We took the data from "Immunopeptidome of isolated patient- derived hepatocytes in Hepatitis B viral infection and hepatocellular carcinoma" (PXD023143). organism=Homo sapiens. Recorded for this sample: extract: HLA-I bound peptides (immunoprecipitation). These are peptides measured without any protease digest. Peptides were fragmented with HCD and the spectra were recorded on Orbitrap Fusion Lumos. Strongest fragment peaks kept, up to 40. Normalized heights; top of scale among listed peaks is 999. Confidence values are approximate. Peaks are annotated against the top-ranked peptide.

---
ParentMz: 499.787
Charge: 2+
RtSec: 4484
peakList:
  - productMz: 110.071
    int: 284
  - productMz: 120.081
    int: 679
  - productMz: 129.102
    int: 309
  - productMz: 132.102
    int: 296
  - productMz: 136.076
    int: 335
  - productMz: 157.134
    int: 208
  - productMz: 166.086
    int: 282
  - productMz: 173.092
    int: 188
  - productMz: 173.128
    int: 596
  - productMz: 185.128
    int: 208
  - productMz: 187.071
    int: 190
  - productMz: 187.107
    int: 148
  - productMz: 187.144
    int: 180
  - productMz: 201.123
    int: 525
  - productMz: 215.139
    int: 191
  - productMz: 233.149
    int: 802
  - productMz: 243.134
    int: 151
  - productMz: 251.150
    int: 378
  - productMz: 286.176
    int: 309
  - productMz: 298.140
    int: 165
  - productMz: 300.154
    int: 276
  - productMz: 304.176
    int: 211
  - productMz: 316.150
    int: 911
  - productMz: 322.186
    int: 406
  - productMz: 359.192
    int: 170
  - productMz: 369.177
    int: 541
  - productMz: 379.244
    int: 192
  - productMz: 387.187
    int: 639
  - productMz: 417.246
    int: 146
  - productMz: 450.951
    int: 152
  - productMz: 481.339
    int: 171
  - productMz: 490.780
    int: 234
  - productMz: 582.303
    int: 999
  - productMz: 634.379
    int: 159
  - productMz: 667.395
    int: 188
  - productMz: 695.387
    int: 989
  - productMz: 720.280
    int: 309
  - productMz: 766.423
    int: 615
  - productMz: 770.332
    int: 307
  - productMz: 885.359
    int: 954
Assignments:
- 132.10: y(1) +L
- 233.15: y(2) +T
- 251.15: b(2) +HL
- 322.19: b(3) +A
- 582.30: b(5) +PY
- 695.39: b(6) +L
- 766.42: b(7) +A
- 215.14: y(2)-H2O
- 286.18: y(3)-H2O
- 304.18: b(3)-H2O
- 667.40: a(6)
- 490.78: precursor-H2O^2
- 157.13: int. LA-CO
- 173.09: int. AT
- 185.13: int. LA
- 110.07: imm H
- 136.08: imm Y
Call: HLAPYLATL
ID confidence: very high, 99%
Explained intensity: 46%
Bonds covered: 6 of 8
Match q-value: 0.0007
Source protein: Mediator of RNA polymerase II transcription subunit 13-like (MED13L, Q71F56)
Measured neutral mass: 997.559 Da
Residues the ladder does not order: H1-L2, P4-Y5